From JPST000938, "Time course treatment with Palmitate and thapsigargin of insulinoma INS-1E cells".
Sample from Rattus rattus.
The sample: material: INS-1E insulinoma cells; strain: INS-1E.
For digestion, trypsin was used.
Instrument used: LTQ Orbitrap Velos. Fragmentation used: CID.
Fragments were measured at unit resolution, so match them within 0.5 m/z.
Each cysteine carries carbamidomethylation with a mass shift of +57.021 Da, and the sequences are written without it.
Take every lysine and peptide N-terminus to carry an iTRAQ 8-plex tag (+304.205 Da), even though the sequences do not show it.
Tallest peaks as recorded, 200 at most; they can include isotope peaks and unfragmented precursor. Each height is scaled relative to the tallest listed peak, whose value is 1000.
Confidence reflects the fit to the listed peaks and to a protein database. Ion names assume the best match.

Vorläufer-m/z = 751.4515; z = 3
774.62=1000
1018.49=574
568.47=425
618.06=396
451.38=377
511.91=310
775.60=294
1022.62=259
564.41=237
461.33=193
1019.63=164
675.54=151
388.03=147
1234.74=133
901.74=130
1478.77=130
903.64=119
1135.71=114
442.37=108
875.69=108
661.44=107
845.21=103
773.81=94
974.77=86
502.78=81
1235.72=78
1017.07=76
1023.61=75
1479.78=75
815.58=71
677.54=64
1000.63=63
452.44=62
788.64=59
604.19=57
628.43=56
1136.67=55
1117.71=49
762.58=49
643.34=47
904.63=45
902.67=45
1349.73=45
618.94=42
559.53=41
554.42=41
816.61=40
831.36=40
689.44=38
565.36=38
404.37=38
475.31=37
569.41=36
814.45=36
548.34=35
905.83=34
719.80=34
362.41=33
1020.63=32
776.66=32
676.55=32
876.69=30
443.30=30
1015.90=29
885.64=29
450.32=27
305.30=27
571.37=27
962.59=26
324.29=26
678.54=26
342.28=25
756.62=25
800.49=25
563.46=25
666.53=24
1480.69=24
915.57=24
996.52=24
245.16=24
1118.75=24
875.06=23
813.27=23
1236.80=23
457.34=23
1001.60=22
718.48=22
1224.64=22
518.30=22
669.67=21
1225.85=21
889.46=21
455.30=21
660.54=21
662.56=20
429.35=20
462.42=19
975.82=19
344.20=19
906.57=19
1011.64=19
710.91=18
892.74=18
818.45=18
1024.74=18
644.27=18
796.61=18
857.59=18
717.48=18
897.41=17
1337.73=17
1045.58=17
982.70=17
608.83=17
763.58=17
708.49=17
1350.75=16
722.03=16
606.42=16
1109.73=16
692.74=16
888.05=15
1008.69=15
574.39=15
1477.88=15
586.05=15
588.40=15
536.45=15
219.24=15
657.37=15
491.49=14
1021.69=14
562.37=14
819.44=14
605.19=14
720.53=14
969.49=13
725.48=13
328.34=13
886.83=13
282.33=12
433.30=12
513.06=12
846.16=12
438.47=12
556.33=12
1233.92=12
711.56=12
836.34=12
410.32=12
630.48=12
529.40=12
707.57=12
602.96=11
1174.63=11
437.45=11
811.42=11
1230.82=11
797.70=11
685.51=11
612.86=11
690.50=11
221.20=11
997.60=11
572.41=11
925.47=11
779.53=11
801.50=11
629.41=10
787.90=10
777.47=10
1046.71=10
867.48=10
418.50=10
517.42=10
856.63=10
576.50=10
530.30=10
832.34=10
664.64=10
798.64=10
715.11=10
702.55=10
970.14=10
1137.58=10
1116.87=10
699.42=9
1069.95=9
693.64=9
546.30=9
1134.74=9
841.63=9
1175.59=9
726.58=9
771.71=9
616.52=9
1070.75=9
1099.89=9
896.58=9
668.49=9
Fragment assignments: y4 (774.62), y6 (1018.49), b8 2+ (568.47), b9 2+ (618.06), y1 (451.38), b7 2+ (511.91), y4 M+1 (775.60), b7 (1022.62), y2 (564.41), b2 (461.33), y6 M+1 (1019.63), b10 2+ (675.54), y4 2+ (388.03), b9 (1234.74), b14 2+ (901.74), b11 (1478.77), y5 (903.64), b8 (1135.71), b6 (875.69), b4 (661.44), b13 2+ (845.21), b7-H2O 2+ (502.78), b9 M+1 (1235.72), b7 M+1 (1023.61), b11 M+1 (1479.78), y3 (677.54), y6-H2O (1000.63), b8 M+1 (1136.67), b5 (762.58), y5 M+1 (904.63), b10 (1349.73), y9 2+ (689.44), y2 M+1 (565.36), b3 (548.34), b1 (362.41), b6 M+1 (876.69), y5-H2O (885.64), y3 M+1 (678.54), b4 M+1 (662.56), b2 M+1 (462.42), b5 M+1 (763.58), b10 M+1 (1350.75), y5-H2O M+1 (886.83)
Best match: GVSLTLM[+15.9949]LVDEPLLK
Conf.: almost certain
Modifications: oxidation on M7 | Chemical formula: C88[13C]14H178N22[15N]2O29S | Precursor error: +0.2 ppm | Bonds covered: 14 of 14 | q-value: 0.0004 | Order not fixed by the main ion series: none